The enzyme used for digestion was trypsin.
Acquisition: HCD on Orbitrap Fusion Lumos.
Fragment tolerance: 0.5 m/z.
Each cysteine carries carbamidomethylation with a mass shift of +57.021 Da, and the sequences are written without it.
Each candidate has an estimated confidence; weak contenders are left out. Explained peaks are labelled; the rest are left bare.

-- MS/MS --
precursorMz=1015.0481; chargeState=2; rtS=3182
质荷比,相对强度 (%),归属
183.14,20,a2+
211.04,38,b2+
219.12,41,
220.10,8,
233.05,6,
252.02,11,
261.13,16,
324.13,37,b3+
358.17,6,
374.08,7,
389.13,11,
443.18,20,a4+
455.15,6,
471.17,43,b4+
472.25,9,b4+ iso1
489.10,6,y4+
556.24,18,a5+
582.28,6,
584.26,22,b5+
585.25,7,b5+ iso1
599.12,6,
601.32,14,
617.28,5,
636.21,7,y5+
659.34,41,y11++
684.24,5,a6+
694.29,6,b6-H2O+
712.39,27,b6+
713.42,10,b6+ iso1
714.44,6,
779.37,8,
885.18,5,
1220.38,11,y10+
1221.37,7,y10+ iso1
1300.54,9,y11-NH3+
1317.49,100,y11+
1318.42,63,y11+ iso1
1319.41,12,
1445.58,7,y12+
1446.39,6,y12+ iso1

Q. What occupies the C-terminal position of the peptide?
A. R = arginine.

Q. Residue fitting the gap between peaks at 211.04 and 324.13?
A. Difference 113.09, in line with leucine or isoleucine (L/I) (residue mass 113.08).

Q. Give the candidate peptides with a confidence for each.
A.
  PIIFLQPPWTTVFQGER [very strong]

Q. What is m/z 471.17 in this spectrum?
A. The signal at m/z 471.17 corresponds to b4+, namely the first 4 residues (PIIF), charge 1+.

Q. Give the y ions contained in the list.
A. y4, y5, y10, y11 and y12.

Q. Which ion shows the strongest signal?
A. The ion at m/z 1317.49 is y11+, corresponding to the last 11 residues (PPWTTVFQGER), charge 1+.

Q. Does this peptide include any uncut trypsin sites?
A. No, none.